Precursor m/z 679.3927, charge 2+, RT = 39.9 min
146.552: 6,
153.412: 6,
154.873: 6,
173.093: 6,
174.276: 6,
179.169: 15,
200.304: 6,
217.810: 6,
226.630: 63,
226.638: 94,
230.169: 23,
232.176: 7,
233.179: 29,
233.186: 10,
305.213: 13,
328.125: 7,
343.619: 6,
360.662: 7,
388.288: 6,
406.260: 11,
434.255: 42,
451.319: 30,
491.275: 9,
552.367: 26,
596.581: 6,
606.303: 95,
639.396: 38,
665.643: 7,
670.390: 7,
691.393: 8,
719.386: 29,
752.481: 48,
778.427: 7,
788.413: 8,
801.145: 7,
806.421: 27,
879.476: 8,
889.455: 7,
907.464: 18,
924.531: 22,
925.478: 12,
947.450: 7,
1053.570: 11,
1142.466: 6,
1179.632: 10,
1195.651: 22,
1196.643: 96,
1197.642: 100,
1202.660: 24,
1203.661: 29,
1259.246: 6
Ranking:
  [TMTpro]-EGDLSTK[TMTpro]	high
Modifications: a TMTpro tag on the N-terminus and a TMTpro tag on K7; Molecular formula: C46[13C]14H102N10[15N]4O20; Calculated monoisotopic mass: 1356.7746 Da; Precursor mass error: -2.8 ppm; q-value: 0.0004; Observed mass: 1356.771 Da; Order not shown by the fragments: none
Interpreted peaks: 305.21 cleaved tag, 406.26 a1, 434.26 b1, 451.32 y1, 491.28 b2, 552.37 y2, 606.30 b3, 639.40 y3, 670.39 parent-H2O^2, 691.39 a4, 719.39 b4, 752.48 y4, 778.43 a5, 788.41 b5-H2O, 806.42 b5, 879.48 a6, 889.46 b6-H2O, 907.46 b6, 924.53 y6

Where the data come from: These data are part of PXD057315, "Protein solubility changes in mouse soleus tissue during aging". Origin (species): Mus musculus. Tissue fractions run on short gels, in-gel trypsin digestion, 18-plex TMT labelling, basic pH reverse phase fractionation, nano C18 LC-MS/MS (90 min gradient) on Orbitrap Exploris 480, data-dependent HCD. The digest was prepared with trypsin. Fragmentation by HCD; spectra measured on Orbitrap Exploris 480.